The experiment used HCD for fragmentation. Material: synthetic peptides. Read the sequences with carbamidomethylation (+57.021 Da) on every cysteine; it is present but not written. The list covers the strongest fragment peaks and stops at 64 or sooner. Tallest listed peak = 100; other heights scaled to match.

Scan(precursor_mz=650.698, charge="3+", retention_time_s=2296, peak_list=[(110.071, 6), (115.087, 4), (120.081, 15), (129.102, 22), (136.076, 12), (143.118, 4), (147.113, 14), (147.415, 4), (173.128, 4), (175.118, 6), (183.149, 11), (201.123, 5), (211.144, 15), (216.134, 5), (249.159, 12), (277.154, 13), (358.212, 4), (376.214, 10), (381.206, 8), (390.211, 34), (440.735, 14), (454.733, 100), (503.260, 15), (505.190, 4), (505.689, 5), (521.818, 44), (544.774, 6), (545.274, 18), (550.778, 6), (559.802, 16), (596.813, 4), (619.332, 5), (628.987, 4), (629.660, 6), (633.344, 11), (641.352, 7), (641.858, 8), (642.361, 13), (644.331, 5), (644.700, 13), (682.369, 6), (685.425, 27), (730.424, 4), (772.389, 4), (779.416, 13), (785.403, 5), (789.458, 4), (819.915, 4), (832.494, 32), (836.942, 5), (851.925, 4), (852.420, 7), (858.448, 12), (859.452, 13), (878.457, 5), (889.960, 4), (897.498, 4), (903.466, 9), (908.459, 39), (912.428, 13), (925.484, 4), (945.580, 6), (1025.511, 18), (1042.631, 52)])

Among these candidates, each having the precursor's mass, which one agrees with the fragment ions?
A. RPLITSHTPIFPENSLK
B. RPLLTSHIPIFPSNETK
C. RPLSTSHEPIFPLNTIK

The answer is C. Totals of matched b and y ions: 2 for A, 3 for B and 14 for C.

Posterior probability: 99%
Fragment annotation:
454.733	b8++
1042.631	y9
521.818	y9++
908.459	b8
390.211	b7++
832.494	y7
685.425	y6
129.102	y1-H2O
559.802	b10++
211.144	int(PL)
503.260	b9++
120.081	imm F
147.113	y1
644.700	precursor-H2O+++
642.361	b6
779.416	b7
183.149	int(PL-CO)
381.206	b7-H2O++
110.071	imm H
945.580	y8
175.118	b3-H2O++
201.123	int(LS)
836.942	b15-H2O++
173.128	int(LS-CO)
358.212	int(PIF)
897.498	y16++